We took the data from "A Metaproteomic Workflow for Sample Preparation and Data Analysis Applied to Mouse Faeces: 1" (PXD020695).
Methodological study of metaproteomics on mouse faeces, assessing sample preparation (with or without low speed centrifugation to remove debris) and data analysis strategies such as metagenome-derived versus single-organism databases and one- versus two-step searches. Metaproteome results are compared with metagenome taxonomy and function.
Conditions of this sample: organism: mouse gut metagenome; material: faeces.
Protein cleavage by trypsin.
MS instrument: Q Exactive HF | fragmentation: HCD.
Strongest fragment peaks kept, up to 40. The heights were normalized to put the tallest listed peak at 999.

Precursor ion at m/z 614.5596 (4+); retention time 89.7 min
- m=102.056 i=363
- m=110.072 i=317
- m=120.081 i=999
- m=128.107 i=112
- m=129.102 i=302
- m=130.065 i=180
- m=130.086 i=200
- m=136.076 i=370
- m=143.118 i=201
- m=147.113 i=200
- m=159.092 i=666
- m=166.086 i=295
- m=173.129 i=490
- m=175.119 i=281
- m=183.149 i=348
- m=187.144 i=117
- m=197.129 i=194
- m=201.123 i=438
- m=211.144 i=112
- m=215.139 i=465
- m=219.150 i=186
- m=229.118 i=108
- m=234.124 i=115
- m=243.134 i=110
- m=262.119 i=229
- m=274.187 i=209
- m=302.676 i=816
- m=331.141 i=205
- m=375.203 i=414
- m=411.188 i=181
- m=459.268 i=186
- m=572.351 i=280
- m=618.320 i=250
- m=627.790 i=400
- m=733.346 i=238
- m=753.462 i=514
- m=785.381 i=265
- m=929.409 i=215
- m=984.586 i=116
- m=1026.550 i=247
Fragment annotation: 102.06 immonium E, 110.07 immonium H, 136.08 immonium Y, 175.12 y1, 229.12 b5³⁺, 274.19 y2, 618.32 y5, 627.79 b10²⁺, 733.35 y6, 929.41 b7
Suggested sequence: YRLDHEDPIDILEIDNTEVR
P(correct): 0.90
Mods: none; Chemical formula: C106H167N29O38; Error: +2.7 ppm; Matched intensity: 23%; Backbone bonds with an ion: 7 of 19; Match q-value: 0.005; Neutral mass: 2454.209 Da; Residues the ladder does not order: Y1-H5, E6-D7, P8-D10, I11-I14, N16-E18